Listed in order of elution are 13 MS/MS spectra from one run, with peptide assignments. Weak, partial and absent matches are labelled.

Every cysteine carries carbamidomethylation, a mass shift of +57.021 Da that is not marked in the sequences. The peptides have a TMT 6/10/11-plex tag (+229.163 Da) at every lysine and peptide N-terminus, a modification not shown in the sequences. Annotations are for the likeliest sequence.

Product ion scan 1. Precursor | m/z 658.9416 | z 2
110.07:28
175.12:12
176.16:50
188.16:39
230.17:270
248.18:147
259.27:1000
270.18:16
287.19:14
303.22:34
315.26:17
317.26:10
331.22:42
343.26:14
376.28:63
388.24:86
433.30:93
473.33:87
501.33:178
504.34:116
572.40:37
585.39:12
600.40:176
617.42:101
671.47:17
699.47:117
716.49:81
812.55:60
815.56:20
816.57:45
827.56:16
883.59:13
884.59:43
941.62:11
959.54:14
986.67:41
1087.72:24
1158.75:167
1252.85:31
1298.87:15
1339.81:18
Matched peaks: 376.28 -> y1 +K | 433.30 -> y2 +G | 504.34 -> y3 +A | 617.42 -> y4 +L | 716.49 -> y5 +V | 815.56 -> y6 +V | 331.22 -> b1 +T | 388.24 -> b2 +G | 501.33 -> b3 +L | 600.40 -> b4 +V | 699.47 -> b5 +V | 812.55 -> b6 +L | 883.59 -> b7 +A | 303.22 -> a1 | 473.33 -> a3 | 572.40 -> a4 | 671.47 -> a5 | 270.18 -> internal-GLV | 230.17 -> tag ion | 816.57 -> y6 iso1 | 884.59 -> b7 iso1
Assignment: TGLVVLAGK isolated at M+1
Confidence: very high
Close rivals: none in contention
From protein: Aconitate hydratase A (citB, P09339)

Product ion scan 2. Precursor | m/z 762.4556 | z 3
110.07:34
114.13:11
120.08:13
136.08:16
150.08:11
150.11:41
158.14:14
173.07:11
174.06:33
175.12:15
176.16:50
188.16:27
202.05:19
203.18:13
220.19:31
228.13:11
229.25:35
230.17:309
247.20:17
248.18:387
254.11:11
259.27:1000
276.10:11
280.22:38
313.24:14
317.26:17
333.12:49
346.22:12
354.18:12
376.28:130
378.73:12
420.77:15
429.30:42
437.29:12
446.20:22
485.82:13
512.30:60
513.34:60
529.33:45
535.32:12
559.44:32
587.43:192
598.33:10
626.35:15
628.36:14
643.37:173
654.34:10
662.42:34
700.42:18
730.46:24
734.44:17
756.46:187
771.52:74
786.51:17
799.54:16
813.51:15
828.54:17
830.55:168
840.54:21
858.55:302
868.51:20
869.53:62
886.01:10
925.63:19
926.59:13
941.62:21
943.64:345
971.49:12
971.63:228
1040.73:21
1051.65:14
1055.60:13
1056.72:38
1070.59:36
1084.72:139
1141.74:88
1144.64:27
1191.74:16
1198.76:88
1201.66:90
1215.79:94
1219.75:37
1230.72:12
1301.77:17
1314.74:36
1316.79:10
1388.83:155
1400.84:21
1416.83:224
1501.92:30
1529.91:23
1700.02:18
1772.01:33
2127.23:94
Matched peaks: nothing assigned
Assignment: no confident match

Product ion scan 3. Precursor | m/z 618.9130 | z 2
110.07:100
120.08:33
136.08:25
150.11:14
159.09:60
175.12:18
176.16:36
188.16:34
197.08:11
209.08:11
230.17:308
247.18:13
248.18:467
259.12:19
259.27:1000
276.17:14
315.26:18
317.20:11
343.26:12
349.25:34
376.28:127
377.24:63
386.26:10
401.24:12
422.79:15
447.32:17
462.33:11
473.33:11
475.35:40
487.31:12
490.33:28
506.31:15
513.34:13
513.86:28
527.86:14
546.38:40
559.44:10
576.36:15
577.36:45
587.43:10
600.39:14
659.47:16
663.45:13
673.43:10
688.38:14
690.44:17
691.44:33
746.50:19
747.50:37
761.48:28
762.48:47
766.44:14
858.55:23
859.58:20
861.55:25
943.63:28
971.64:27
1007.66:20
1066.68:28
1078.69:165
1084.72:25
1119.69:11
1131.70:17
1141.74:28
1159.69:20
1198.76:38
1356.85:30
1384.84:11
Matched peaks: 376.28 -> y1 +K | 475.35 -> y2 +V | 546.38 -> y3 +A | 659.47 -> y4 +L | 746.50 -> y5 +S | 859.58 -> y6 +L | 377.24 -> b1 +F | 490.33 -> b2 +L | 577.36 -> b3 +S | 690.44 -> b4 +L | 761.48 -> b5 +A | 349.25 -> a1 | 462.33 -> a2 | 120.08 -> immonium F | 230.17 -> tag ion | 691.44 -> b4 iso1 | 747.50 -> y5 iso1 | 762.48 -> b5 iso1
Assignment: FLSLAVK isolated at M+1
Confidence: high
Close rivals: none in contention
From protein: Maltose phosphorylase (mdxK, O06993)

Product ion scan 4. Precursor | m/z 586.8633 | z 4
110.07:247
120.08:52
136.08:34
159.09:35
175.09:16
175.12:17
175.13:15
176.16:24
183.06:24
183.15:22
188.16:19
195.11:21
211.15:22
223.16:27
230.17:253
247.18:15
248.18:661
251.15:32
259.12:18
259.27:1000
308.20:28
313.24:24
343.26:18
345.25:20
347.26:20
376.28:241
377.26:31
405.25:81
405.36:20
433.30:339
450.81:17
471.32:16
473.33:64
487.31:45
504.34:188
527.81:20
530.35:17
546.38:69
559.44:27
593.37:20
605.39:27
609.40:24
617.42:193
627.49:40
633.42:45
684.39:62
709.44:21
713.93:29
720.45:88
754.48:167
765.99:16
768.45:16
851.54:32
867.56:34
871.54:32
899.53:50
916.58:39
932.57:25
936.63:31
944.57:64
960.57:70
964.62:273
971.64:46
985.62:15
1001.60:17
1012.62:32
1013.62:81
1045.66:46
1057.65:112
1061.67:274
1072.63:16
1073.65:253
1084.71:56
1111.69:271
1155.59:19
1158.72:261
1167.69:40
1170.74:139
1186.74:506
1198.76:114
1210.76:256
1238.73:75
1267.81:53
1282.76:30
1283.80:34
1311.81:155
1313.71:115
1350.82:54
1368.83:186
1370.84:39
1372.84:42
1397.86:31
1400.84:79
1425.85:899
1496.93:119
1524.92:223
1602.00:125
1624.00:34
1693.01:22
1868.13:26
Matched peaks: 376.28 -> y1 +K | 433.30 -> y2 +G | 546.38 -> y3 +L | 633.42 -> y4 +S | 720.45 -> y5 +S | 851.54 -> b3 +TKY | 964.62 -> b4 +I | 1111.69 -> b5 +F | 1210.76 -> b6 +V | 1311.81 -> b7 +T | 1368.83 -> b8 +G | 1425.85 -> b9 +G | 1524.92 -> b10 +V | 1624.00 -> b11 +V | 899.53 -> b13(2+) +SS | 1350.82 -> b8-18 | 1693.01 -> b12-18 | 936.63 -> a4 | 1397.86 -> a9 | 1496.93 -> a10 | 120.08 -> immonium F | 136.08 -> immonium Y | 230.17 -> tag ion
Assignment: TKYIFVTGGVVSSLGK isolated at M+1
Confidence: very high
Close rivals: none in contention
From protein: CTP synthase (pyrG, P13242)

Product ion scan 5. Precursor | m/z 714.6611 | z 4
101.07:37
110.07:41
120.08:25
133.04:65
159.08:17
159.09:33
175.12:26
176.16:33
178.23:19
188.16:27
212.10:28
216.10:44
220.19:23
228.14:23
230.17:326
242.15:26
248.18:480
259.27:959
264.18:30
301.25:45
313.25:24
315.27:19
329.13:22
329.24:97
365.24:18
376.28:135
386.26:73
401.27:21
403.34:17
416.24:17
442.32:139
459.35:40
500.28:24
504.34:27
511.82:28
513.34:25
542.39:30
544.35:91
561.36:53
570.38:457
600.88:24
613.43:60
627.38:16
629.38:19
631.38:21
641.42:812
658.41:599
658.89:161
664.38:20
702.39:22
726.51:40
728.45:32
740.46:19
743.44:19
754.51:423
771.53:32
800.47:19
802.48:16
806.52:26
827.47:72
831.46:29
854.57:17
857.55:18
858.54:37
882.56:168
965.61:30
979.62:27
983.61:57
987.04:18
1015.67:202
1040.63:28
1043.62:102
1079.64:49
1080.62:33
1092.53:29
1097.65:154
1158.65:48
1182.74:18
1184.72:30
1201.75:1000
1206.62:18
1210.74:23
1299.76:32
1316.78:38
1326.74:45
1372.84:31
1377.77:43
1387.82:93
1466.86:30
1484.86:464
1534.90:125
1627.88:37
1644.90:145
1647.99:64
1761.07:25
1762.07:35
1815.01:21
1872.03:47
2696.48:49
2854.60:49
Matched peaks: 376.28 -> y1 +K | 504.34 -> y2 +Q | 561.36 -> y3 +G | 658.41 -> y4 +P | 1015.67 -> y5 +K | 1201.75 -> y6 +W | 1316.78 -> y7 +N[Deamidated] | 658.89 -> y7(2+) | 1387.82 -> y8 +A | 1484.86 -> y9 +P | 1644.90 -> y10 +C | 1815.01 -> y12 +GL | 1872.03 -> y13 +G | 987.04 -> y14(2+) +T | 329.24 -> b1 +V | 442.32 -> b2 +L | 570.38 -> b3 +Q | 641.42 -> b4 +A | 754.51 -> b5 +L | 882.56 -> b6 +Q | 983.61 -> b7 +T | 1040.63 -> b8 +G | 1097.65 -> b9 +G | 1210.74 -> b10 +L | 1184.72 -> y6-17 | 1627.88 -> y10-17 | 965.61 -> b7-18 | 1079.64 -> b9-18 | 1080.62 -> b9-17 | 301.25 -> a1 | 542.39 -> a3 | 613.43 -> a4 | 726.51 -> a5 | 854.57 -> a6 | 1182.74 -> a10 | 159.08 -> internal-TG | 216.10 -> internal-TGG | 228.14 -> internal-GGL | 242.15 -> internal-LQ | 329.13 -> internal-CPA | 544.35 -> internal-WK | 827.47 -> internal-PAN[Deamidated]WK | 101.07 -> immonium Q | 133.04 -> immonium C(cam) | 159.09 -> immonium W | 230.17 -> tag ion
Assignment: VLQALQTGGLCPAN[Deamidated]WKPGQK isolated at M+1
Confidence: high
Close rivals: none in contention
From protein: Putative peroxiredoxin YkuU (ykuU, O34564)

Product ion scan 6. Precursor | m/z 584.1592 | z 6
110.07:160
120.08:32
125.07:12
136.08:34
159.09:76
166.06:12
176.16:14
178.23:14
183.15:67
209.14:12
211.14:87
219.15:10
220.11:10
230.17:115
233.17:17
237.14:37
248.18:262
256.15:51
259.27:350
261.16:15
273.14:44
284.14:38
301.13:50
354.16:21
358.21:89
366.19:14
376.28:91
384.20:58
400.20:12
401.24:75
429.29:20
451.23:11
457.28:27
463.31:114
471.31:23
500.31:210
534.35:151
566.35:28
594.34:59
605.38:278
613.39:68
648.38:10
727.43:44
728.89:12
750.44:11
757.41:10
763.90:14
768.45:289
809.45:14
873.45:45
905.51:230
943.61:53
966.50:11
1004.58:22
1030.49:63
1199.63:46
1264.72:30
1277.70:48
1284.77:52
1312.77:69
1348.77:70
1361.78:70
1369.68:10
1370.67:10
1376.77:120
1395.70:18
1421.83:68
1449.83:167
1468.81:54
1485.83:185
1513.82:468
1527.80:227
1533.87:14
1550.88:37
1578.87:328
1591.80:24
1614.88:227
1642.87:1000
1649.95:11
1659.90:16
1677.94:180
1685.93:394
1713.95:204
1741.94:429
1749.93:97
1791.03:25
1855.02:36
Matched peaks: 376.28 -> y1 +K | 463.31 -> y2 +S | 534.35 -> y3 +A | 605.38 -> y4 +A | 768.45 -> y5 +Y | 905.51 -> y6 +H | 1004.58 -> y7 +V | 1264.72 -> y9 +LF | 1361.78 -> y10 +P | 750.44 -> y5-18 | 110.07 -> immonium H | 120.08 -> immonium F | 136.08 -> immonium Y | 159.09 -> immonium W | 230.17 -> tag ion
Assignment: GTVIN[Deamidated]MSSVHEKIPWPLFVHYAASK
Confidence: high
Close rivals: none in contention
Mass error: -5.4 ppm
From protein: glucose 1-dehydrogenase [NAD(P)(+)] (Q9F5L5)

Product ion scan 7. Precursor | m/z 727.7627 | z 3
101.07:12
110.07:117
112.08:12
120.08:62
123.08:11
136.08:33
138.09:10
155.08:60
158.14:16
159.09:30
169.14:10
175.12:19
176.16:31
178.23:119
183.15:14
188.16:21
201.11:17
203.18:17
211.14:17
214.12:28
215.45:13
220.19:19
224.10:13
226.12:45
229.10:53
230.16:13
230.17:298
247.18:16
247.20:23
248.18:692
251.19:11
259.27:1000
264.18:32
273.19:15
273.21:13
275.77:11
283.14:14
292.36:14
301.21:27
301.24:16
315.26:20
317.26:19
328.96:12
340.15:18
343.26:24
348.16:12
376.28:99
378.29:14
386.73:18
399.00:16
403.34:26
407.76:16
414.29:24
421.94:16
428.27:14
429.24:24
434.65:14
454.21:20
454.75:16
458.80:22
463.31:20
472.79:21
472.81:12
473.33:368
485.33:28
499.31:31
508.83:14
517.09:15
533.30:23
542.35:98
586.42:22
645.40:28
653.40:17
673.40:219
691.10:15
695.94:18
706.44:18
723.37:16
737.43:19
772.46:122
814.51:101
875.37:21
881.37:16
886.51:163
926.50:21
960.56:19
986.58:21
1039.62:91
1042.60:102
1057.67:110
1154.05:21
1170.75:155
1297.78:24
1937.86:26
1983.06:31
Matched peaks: 376.28 -> y1 +K | 473.33 -> y2 +P | 814.51 -> y5 +PML | 407.76 -> y5(2+) | 1039.62 -> y8 +PGA | 301.21 -> b1 +A | 414.29 -> b2 +I | 485.33 -> b3 +A | 542.35 -> b4 +G | 673.40 -> b5 +M | 772.46 -> b6 +V | 886.51 -> b7 +N | 1042.60 -> b9 +VG | 273.21 -> a1 | 645.40 -> a5 | 226.12 -> internal-PGA | 454.21 -> internal-PGAPM | 230.17 -> tag ion
Assignment: AIAGMVNVGVPGAPMLPK isolated at M+1
Confidence: very high
Close rivals: none in contention
From protein: NAD-dependent malic enzyme 3 (malS, O34389)

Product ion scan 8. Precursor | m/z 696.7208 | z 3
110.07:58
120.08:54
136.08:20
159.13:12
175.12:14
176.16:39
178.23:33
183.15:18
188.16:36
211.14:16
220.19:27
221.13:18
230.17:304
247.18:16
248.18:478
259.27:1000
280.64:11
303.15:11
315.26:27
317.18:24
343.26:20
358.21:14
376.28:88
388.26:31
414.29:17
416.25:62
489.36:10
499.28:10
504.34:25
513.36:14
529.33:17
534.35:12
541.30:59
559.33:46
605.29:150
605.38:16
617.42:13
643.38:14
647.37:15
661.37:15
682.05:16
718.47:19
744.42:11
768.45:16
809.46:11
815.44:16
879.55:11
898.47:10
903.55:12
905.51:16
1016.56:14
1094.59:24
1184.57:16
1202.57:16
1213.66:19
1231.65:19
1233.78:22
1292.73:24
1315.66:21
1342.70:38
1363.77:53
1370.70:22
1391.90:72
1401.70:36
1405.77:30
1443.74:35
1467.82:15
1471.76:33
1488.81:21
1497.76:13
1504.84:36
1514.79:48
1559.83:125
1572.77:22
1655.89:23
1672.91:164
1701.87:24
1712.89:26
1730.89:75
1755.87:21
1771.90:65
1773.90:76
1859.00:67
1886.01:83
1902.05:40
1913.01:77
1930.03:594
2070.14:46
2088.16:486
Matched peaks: 376.28 -> y1 +K | 504.34 -> y2 +Q | 617.42 -> y3 +I | 718.47 -> y4 +T | 1016.56 -> y6 +FE[Cation:Na] | 1231.65 -> y8 +TN | 1559.83 -> y12 | 1672.91 -> y13 +L | 416.25 -> b1 +W | 529.33 -> b2 +L | 643.38 -> b4 +GG | 744.42 -> b5 +T | 1370.70 -> b10 | 1471.76 -> b11 +T | 1712.89 -> b13 +IQ | 1655.89 -> y13-17 | 388.26 -> a1 | 1342.70 -> a10 | 1443.74 -> a11 | 2088.16 -> p | 120.08 -> immonium F | 230.17 -> tag ion
Assignment: WLGGTLTNFETIQK plus a sodium ion in place of a proton (+21.982 Da), site not determined
Confidence: low
Close rivals: none in contention

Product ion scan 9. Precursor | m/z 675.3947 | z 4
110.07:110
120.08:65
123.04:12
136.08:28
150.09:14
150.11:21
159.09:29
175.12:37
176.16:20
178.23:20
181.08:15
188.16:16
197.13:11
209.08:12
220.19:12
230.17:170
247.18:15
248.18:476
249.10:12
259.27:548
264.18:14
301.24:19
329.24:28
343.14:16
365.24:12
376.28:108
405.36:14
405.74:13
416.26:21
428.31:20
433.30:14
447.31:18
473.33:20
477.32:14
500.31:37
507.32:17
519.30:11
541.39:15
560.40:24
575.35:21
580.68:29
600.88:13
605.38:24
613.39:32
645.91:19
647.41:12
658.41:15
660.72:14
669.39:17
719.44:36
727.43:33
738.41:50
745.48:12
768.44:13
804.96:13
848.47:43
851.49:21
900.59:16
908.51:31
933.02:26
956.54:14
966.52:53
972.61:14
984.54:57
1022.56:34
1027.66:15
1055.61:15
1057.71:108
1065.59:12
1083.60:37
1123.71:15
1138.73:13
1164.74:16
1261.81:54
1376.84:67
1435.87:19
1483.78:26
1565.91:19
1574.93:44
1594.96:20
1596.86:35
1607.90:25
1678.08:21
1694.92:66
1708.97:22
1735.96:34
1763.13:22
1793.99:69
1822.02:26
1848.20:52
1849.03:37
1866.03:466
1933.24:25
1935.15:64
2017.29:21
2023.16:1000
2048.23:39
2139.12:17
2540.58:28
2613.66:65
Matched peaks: 376.28 -> y1 +K | 1057.71 -> y6 | 1261.81 -> y8 +GF | 1376.84 -> y9 +N[Deamidated] | 575.35 -> b3 +MLT | 738.41 -> b4 +Y | 851.49 -> b5 +I | 908.51 -> b6 +G | 1022.56 -> b7 +N | 120.08 -> immonium F | 136.08 -> immonium Y | 230.17 -> tag ion
Assignment: MLTYIGNVTVN[Deamidated]GFPGIGKK isolated at M+1
Confidence: moderate
Close rivals: none in contention

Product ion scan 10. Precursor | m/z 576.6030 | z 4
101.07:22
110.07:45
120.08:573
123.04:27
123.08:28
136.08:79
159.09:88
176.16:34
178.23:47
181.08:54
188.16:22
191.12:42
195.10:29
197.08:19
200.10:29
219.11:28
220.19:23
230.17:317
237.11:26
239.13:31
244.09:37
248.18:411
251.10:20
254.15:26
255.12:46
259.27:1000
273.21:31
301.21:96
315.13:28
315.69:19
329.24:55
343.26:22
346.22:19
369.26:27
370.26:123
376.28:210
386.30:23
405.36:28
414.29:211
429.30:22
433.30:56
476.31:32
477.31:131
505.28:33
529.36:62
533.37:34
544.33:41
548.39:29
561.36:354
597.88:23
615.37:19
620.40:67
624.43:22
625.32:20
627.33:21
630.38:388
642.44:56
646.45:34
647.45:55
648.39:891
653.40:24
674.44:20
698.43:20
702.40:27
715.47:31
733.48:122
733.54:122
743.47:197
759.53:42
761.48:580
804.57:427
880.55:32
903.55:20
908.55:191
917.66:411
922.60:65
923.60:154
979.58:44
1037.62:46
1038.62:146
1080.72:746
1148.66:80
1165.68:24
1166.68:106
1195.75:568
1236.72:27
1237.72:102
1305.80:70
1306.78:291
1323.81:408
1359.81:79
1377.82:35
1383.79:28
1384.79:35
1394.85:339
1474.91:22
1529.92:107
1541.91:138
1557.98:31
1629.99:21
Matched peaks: 376.28 -> y1 +K | 733.54 -> y2 +K | 804.57 -> y3 +A | 917.66 -> y4 +L | 1080.72 -> y5 +Y | 1195.75 -> y6 +D | 1323.81 -> y7 +Q | 1394.85 -> y8 +A | 1541.91 -> y9 +F | 301.21 -> b1 +A | 414.29 -> b2 +L | 561.36 -> b3 +F | 648.39 -> b4 +S | 761.48 -> b5 +I | 908.55 -> b6 +F | 979.58 -> b7 +A | 1305.80 -> y7-18 | 1306.78 -> y7-17 | 653.40 -> y7-18(2+) | 1377.82 -> y8-17 | 630.38 -> b4-18 | 743.47 -> b5-18 | 273.21 -> a1 | 386.30 -> a2 | 533.37 -> a3 | 620.40 -> a4 | 733.48 -> a5 | 880.55 -> a6 | 191.12 -> internal-FA-28 | 200.10 -> internal-AQ | 219.11 -> internal-FA | 244.09 -> internal-QD | 315.13 -> internal-AQD | 429.30 -> internal-AK | 101.07 -> immonium Q | 120.08 -> immonium F | 136.08 -> immonium Y | 230.17 -> tag ion
Assignment: ALFSIFAQDYLAKK isolated at M+1
Confidence: very high
Close rivals: none in contention
From protein: Spore coat protein I (cotI, O34656)

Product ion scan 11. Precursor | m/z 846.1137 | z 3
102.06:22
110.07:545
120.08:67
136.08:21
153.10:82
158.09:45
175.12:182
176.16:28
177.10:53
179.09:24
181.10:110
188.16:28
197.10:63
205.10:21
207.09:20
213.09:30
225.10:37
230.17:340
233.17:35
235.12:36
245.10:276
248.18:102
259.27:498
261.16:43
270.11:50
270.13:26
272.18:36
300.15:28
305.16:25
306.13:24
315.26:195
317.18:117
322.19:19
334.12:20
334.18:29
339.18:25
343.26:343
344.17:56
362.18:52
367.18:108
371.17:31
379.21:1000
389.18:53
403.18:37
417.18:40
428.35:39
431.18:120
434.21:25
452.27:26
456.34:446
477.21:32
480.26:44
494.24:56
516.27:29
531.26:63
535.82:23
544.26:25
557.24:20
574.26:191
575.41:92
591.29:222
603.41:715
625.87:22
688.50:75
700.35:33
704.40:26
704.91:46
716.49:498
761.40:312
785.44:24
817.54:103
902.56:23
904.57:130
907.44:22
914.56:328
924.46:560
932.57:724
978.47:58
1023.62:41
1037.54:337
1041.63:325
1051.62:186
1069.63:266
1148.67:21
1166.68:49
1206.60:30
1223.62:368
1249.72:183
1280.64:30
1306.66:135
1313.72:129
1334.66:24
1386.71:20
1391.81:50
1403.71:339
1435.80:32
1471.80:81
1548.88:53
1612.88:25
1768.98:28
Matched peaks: 175.12 -> y1 +R | 322.19 -> y2 +F | 379.21 -> y3 +G | 494.24 -> y4 +N[Deamidated] | 591.29 -> y5 +P | 761.40 -> y7 +GL | 924.46 -> y8 +Y | 1037.54 -> y9 +L | 1223.62 -> y10 +W | 343.26 -> b1 +I | 456.34 -> b2 +L | 603.41 -> b3 +F | 716.49 -> b4 +L | 932.57 -> b6 +ES | 1069.63 -> b7 +H | 1166.68 -> b8 +P | 1313.72 -> b9 +M[Oxidation] | 1612.88 -> b11 +WL | 158.09 -> y1-17 | 305.16 -> y2-17 | 362.18 -> y3-17 | 477.21 -> y4-17 | 574.26 -> y5-17 | 907.44 -> y8-17 | 1206.60 -> y10-17 | 1306.66 -> y11-64 | 1403.71 -> y12-64 | 914.56 -> b6-18 | 1051.62 -> b7-18 | 1148.67 -> b8-18 | 1249.72 -> b9-64 | 1435.80 -> b10-64 | 1548.88 -> b11-64 | 1768.98 -> b13-64 | 315.26 -> a1 | 428.35 -> a2 | 575.41 -> a3 | 688.50 -> a4 | 904.57 -> a6 | 1041.63 -> a7 | 177.10 -> internal-GF-28 | 197.10 -> internal-SH-28 | 205.10 -> internal-GF | 207.09 -> internal-SH-18 | 213.09 -> internal-PN[Deamidated] | 225.10 -> internal-SH | 233.17 -> internal-LF-28 | 235.12 -> internal-HP | 245.10 -> internal-PM[Oxidation] | 261.16 -> internal-LF | 270.11 -> internal-PN[Deamidated]G | 306.13 -> internal-M[Oxidation]W-28 | 334.12 -> internal-M[Oxidation]W | 334.18 -> internal-LYG | 417.18 -> internal-PN[Deamidated]GF | 431.18 -> internal-PM[Oxidation]W | 544.26 -> internal-PM[Oxidation]WL | 102.06 -> immonium E | 110.07 -> immonium H | 120.08 -> immonium F | 136.08 -> immonium Y | 230.17 -> tag ion
Assignment: ILFLESHPM[Oxidation]WLYGLPN[Deamidated]GFR
Confidence: very high
Close rivals: none in contention
Mass error: +0.2 ppm
From protein: Spore protein YkvP (ykvP, O31681)

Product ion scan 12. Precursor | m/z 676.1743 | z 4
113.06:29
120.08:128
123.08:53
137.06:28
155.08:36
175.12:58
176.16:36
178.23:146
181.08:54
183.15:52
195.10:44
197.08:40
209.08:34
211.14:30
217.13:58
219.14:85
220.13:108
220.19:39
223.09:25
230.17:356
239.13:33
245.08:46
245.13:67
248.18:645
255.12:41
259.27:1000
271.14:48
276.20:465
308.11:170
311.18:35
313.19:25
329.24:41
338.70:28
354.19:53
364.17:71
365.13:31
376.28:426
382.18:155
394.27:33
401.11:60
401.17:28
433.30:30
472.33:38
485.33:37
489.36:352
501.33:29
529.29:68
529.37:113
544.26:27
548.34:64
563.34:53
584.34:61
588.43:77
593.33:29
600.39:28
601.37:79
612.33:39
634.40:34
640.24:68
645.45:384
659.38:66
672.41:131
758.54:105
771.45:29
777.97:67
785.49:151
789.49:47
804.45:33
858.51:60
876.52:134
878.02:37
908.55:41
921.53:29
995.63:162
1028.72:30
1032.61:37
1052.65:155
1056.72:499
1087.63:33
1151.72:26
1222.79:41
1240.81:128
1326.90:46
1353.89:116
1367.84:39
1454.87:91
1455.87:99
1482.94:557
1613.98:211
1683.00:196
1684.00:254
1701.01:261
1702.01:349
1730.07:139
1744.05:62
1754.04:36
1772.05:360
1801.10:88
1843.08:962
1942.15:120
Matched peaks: 376.28 -> y1 +K | 489.36 -> y2 +L | 588.43 -> y3 +V | 645.45 -> y4 +G | 758.54 -> y5 +L | 329.24 -> b1 +V | 485.33 -> b3 +GV | 1056.72 -> b6 +LTK | 1240.81 -> b8 +PS | 1353.89 -> b9 +L | 1482.94 -> b10 +E | 1613.98 -> b11 +M | 1701.01 -> b12 +S | 1772.05 -> b13 +A | 1843.08 -> b14 +A | 1942.15 -> b15 +V | 1222.79 -> b8-18 | 1683.00 -> b12-18 | 1754.04 -> b13-18 | 1028.72 -> a6 | 1744.05 -> a13 | 230.17 -> tag ion | 1684.00 -> b12-18 iso1 | 1702.01 -> b12 iso1
Assignment: VGVLTKPSLEMSAAVLGVLK isolated at M+2
Confidence: very high
Close rivals: none in contention

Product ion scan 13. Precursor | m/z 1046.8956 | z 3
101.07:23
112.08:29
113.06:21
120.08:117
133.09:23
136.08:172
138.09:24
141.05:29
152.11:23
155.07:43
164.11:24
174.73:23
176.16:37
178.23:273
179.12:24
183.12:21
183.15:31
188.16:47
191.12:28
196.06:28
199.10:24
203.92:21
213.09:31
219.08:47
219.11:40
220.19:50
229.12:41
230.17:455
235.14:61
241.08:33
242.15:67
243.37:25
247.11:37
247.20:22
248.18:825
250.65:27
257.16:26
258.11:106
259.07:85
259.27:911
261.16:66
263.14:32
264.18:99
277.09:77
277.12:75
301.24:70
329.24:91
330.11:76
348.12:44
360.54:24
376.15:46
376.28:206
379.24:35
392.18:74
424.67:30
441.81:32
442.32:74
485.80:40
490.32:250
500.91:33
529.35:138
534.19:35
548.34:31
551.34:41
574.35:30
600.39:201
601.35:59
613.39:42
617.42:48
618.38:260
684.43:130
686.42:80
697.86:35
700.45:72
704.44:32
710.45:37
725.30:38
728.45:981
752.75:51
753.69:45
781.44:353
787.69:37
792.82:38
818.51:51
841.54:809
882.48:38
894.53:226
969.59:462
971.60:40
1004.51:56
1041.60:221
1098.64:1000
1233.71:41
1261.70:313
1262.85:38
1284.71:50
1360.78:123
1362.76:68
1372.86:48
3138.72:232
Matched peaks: 376.28 -> y1 +K | 490.32 -> y2 +N | 618.38 -> y3 +Q | 781.44 -> y4 +Y | 894.53 -> y5 +L | 1041.60 -> y6 +F | 329.24 -> b1 +V | 442.32 -> b2 +L | 529.35 -> b3 +S | 600.39 -> b4 +A | 728.45 -> b5 +Q | 841.54 -> b6 +I | 969.59 -> b7 +Q | 1098.64 -> b8 +E | 1261.70 -> b9 +Y | 1360.78 -> b10 +V | 601.35 -> y3-17 | 301.24 -> a1 | 700.45 -> a5 | 1233.71 -> a9 | 191.12 -> internal-AF-28 | 219.08 -> internal-M[Oxidation]A | 219.11 -> internal-AF | 229.12 -> internal-VE | 235.14 -> internal-YV-28 | 242.15 -> internal-QI | 258.11 -> internal-QE | 259.07 -> internal-EM[Oxidation]-18 | 261.16 -> internal-IF | 263.14 -> internal-YV | 277.09 -> internal-EM[Oxidation] | 277.12 -> internal-FE | 330.11 -> internal-EM[Oxidation]A-18 | 348.12 -> internal-EM[Oxidation]A | 376.15 -> internal-VEM[Oxidation] | 392.18 -> internal-EYV | 101.07 -> immonium Q | 120.08 -> immonium F | 136.08 -> immonium Y | 230.17 -> tag ion
Assignment: VLSAQIQEYVEM[Oxidation]AFEIFLYQNK isolated at M+1
Confidence: very high
Close rivals: none in contention
From protein: Spore coat protein F-like protein YhcQ (yhcQ, P54601)

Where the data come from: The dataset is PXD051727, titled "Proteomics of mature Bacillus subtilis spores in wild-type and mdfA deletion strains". Derived from Bacillus subtilis PY79. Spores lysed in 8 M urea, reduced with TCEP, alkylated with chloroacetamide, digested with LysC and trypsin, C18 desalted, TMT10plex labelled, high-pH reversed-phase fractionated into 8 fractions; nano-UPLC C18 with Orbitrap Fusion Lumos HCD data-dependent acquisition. Sample conditions: strain: PY79; material: mature spores; extract: high pH reversed-phase peptide fraction; fraction: 8. Proteins were proteolysed with trypsin.